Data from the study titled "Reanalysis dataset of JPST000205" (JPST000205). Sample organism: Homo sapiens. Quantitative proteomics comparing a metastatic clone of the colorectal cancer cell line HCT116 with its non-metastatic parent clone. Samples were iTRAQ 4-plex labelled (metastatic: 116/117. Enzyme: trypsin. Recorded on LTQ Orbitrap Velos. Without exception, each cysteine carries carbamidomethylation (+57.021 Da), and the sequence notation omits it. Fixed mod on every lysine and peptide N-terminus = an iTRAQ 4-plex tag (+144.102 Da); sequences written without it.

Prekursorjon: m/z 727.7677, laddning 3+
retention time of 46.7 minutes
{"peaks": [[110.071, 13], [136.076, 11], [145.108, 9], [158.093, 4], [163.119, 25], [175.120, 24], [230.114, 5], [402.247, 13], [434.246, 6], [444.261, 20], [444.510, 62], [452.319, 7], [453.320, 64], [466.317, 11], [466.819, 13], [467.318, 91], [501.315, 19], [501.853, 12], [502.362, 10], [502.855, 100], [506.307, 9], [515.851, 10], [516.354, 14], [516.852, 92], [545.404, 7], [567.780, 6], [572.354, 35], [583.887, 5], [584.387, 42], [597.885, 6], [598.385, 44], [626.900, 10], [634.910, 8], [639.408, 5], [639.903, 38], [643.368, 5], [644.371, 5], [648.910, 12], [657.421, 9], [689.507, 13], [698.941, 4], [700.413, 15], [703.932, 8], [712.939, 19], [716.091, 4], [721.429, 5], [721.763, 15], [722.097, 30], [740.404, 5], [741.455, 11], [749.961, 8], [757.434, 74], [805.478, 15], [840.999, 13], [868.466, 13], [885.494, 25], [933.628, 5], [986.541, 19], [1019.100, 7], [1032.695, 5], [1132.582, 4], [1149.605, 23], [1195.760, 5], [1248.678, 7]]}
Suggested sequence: KKPFVYTQGQAVLNR (confidence 99%)
Formula: C92[13C]9H165N26[15N]3O24; Calculated monoisotopic mass: 2180.2795 Da; Explained intensity: 58%; Bond coverage: 11 of 14; Order not shown by the fragments: K1-K2, P3-F4, L13-N14
Assigned peaks: 136.076 = Imm-Y, 145.108 = tag ion, 158.093 = y_1-NH3, 175.120 = y_1, 230.114 = int. TQ, 402.247 = y_3, 467.318 = b_4(2+), 501.315 = y_4, 516.852 = b_5(2+), 572.354 = y_5, 598.385 = b_6(2+), 639.903 = b_7-H2O(2+), 648.910 = b_7(2+), 689.507 = b_2, 700.413 = y_6, 703.932 = b_8-H2O(2+), 712.939 = b_8(2+), 721.763 = p-H2O(3+), 722.097 = p-NH3(3+), 740.404 = y_7-NH3, 741.455 = b_9(2+), 757.434 = y_7, 805.478 = b_10(2+), 840.999 = b_11(2+), 868.466 = y_8-NH3, 885.494 = y_8, 933.628 = b_4, 986.541 = y_9, 1032.695 = b_5, 1132.582 = y_10-NH3, 1149.605 = y_10, 1195.760 = b_6, 1248.678 = y_11